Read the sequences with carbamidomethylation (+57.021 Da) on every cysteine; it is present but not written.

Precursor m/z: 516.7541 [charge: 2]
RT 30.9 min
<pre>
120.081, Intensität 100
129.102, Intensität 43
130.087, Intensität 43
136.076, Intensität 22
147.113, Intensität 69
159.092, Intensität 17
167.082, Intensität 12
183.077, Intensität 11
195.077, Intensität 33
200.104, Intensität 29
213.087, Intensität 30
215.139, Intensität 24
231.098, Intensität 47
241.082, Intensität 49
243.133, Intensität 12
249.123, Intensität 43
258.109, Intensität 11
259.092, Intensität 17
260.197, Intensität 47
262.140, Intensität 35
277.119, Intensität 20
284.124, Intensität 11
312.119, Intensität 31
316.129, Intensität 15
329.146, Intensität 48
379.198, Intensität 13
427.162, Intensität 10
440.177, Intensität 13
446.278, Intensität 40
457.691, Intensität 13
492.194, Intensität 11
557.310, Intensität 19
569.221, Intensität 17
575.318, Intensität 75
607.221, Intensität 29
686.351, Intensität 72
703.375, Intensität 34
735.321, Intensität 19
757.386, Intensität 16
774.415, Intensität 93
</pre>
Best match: EEAQEWLK
How sure: 0.99
Modifications: none | Molecular formula: C46H69N11O16 | Monoisotopic mass: 1031.4924 Da | Precursor error: +1.2 ppm | Intensity explained: 66% | Backbone bonds with an ion: 6 of 7 | Observed mass: 1031.494 Da | Residues the ladder does not order: none
Fragment assignments:
- y1-18, 129.10
- y1-17, 130.09
- y1, 147.11
- imm W, 159.09
- int(AQ), 200.10
- a2, 231.10
- b2-18, 241.08
- int(QE), 258.11
- b2, 259.09
- y2, 260.20
- b3-18, 312.12
- int(EW), 316.13
- int(EAQ), 329.15
- y6-17^2, 379.20
- b4-18, 440.18
- y3, 446.28
- y4-18, 557.31
- b5-18, 569.22
- y4, 575.32
- y5-17, 686.35
- y5, 703.38
- y6-17, 757.39
- y6, 774.42

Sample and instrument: In terms of species, the sample is from Homo sapiens. Ions fragmented via HCD.